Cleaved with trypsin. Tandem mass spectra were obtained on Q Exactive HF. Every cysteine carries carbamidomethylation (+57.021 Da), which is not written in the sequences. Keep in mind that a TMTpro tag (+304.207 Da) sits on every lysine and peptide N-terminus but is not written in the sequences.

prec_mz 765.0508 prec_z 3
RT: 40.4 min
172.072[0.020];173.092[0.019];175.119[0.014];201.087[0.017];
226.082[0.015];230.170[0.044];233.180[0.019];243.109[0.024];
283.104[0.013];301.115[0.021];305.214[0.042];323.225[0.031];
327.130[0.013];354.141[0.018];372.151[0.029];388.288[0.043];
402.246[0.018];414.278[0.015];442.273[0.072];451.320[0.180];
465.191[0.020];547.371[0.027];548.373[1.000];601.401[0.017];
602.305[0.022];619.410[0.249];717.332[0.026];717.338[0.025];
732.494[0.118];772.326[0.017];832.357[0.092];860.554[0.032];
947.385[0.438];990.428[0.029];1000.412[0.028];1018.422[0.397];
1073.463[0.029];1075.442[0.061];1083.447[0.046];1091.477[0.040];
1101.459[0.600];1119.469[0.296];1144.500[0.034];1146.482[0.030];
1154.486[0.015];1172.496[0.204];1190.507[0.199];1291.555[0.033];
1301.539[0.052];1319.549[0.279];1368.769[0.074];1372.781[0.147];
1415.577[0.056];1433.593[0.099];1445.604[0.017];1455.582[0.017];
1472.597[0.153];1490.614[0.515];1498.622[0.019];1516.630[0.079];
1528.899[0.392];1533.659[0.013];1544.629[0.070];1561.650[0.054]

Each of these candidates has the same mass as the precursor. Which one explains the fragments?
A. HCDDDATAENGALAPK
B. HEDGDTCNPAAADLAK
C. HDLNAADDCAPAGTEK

Best fit: A
Matched b and y fragment ions: 17 for A, 3 for B and 2 for C.

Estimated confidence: confident
Peaks accounted for:
ion	m/z
y1	451.320
y2	548.373
y3	619.410
y4	732.494
y6	860.554
b1	442.273
b2	602.305
b3	717.332
b4	832.357
b5	947.385
b6	1018.422
b7	1119.469
b8	1190.507
b9	1319.549
b10	1433.593
b11	1490.614
b12	1561.650
y3-H2O	601.401
b5-H2O(2+)	465.191
b6-H2O	1000.412
b7-H2O	1101.459
b8-H2O	1172.496
b9-H2O	1301.539
b10-H2O	1415.577
b11-H2O	1472.597
b12-NH3	1544.629
b12-H2O(2+)	772.326
a1	414.278
a6	990.428
a7	1091.477
a9	1291.555
a12	1533.659
int. NG	172.072
int. AT	173.092
int. AE	201.087
int. NGA	243.109
int. ENG-H2O	283.104
int. ENG	301.115
int. AENG	372.151
intact tag	305.214